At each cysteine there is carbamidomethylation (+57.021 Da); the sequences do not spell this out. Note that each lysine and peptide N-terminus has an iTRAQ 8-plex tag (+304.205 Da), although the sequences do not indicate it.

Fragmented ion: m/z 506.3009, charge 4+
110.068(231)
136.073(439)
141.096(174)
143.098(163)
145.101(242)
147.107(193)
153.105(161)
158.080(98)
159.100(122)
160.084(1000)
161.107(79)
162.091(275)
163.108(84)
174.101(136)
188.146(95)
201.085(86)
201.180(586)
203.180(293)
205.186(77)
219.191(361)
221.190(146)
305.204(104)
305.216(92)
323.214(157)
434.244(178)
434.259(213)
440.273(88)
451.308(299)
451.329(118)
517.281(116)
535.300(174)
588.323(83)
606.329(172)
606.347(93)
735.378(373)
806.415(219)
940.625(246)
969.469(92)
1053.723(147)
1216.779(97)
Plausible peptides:
1) ETAEAYLGKK (0.99)
Modifications: only the fixed ones | Mass error: -8.9 ppm | Explained intensity: 32% | Cleavages seen: 8 of 9 | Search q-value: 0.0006 | From protein: Endoplasmic reticulum chaperone BiP (Hspa5, P20029) | Residues: 156-165 | Organism: Mus musculus
Fragment matches: y(1)+ 451.308 | y(3)+ 940.625 | y(4)+ 1053.723 | y(5)+ 1216.779 | b(1)+ 434.259 | b(2)+ 535.300 | b(3)+ 606.347 | b(4)+ 735.378 | b(5)+ 806.415 | b(6)+ 969.469 | b(2)-H2O+ 517.281 | b(3)-H2O+ 588.323 | Imm-Y 136.073

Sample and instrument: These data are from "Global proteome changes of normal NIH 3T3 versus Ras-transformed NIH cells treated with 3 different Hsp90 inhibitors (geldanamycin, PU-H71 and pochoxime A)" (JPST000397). Derived from Mus musculus. Experimental condition: material: cultured fibroblast cells; time: 24 h treatment; medium: DMEM with 10% fetal bovine serum; mixed in run: normal NIH-3T3 and Ras-transformed NIH-3T3 cells treated with vehicle (DMSO), geldanamycin, PU-H71 or pochoxime A. The protease here was trypsin. Instrument used: TripleTOF 5600.